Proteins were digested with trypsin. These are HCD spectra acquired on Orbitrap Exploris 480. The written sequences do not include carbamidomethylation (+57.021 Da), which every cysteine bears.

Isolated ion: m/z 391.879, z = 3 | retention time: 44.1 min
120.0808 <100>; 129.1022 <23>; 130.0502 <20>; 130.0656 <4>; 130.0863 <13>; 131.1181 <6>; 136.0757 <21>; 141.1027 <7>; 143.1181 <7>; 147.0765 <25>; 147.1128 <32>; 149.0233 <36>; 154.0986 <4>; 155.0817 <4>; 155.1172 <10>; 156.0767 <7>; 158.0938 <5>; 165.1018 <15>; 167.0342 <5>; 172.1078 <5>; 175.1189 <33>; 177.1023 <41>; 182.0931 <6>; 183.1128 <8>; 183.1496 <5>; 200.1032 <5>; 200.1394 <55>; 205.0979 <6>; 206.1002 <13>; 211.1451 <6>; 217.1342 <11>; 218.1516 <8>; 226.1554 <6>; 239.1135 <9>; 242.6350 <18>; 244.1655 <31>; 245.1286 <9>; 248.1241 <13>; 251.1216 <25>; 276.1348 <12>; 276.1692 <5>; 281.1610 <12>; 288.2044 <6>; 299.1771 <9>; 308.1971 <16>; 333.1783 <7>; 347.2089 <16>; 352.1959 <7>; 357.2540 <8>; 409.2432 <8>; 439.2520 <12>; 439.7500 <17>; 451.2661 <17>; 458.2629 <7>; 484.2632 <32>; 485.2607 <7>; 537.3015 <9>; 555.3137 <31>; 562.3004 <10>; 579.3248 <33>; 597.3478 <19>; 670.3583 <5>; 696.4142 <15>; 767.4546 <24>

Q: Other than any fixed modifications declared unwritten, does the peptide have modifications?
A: Nope.

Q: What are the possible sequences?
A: MFQAVIHATR (very high, 99%)

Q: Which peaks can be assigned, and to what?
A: immonium F = 120.0808, y1-NH3 = 158.0938, y3-H2O(2+) = 165.1018, y1 = 175.1189, y4(2+) = 242.6350, a2 = 251.1216, y2 = 276.1692, y5(2+) = 299.1771, y8-H2O(2+) = 439.2520, y8-NH3(2+) = 439.7500, y4 = 484.2632, y5 = 597.3478, y6 = 696.4142, y7 = 767.4546

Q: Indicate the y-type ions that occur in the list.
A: y1, y2, y4, y5, y6 and y7.

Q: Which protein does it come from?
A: alpha-1,2-Mannosidase (SEUCBS140593_009646, A0ABP0CX69, Sporothrix eucalyptigena), residues 986 to 995.

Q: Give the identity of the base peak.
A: The peak at m/z 120.0808 is assigned to immonium F, which represents the immonium ion of phenylalanine.

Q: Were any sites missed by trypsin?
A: None were missed.